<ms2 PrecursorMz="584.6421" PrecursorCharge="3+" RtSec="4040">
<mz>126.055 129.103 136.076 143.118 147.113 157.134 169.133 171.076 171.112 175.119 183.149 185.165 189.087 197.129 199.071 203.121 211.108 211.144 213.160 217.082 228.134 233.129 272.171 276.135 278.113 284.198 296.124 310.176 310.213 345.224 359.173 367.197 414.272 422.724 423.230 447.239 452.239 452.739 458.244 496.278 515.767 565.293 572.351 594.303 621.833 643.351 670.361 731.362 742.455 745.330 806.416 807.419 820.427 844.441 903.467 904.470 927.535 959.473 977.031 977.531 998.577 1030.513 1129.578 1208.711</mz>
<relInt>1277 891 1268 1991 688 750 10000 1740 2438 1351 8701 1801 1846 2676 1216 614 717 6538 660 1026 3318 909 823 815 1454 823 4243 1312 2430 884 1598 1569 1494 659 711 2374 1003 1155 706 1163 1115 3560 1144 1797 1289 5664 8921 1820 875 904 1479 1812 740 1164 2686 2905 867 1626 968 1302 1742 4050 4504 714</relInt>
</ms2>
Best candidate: ESPVPIVADIHFHYK
Probability: 0.99
Modified residues: none; Chemical formula: C83H122N20O22; Error: +0.1 ppm; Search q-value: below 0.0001; From protein: 4-hydroxy-3-methylbut-2-en-1-yl diphosphate synthase (flavodoxin) (ispG, A1B323); Location: 83-97; Taxon: Paracoccus denitrificans; Precursor neutral mass: 1750.904 Da; Order not fixed by the main ion series: E1-S2, P3-V4
Peak assignments: y1-18 at 129.103, immonium Y at 136.076, y1 at 147.113, a2 at 189.087, b2-18 at 199.071, b2 at 217.082, b3-18 at 296.124, y2 at 310.176, int(VPI) at 310.213, y6^2 at 422.724, y3 at 447.239, int(PIVAD) at 496.278, y9^2 at 565.293, y4 at 594.303, y10^2 at 621.833, y11^2 at 670.361, y5 at 731.362, y6 at 844.441, y7 at 959.473, y8 at 1030.513, y9 at 1129.578
Likely also present: VALVGDAAHGVHPIAGQGLNLGLR/4 at m/z 584.58, with b2 at 171.112, y1 at 175.119, b3 at 284.198, y3 at 345.224, y5 at 572.351, y7 at 742.455, y9 at 927.535, y10 at 998.577, y12 at 1208.711

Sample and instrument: In terms of species, the sample is from Paracoccus denitrificans SD1. The sample: material: cells. The proteins were cleaved with trypsin. Fragmentation was carried out by HCD, with Orbitrap Exploris 480 as the instrument.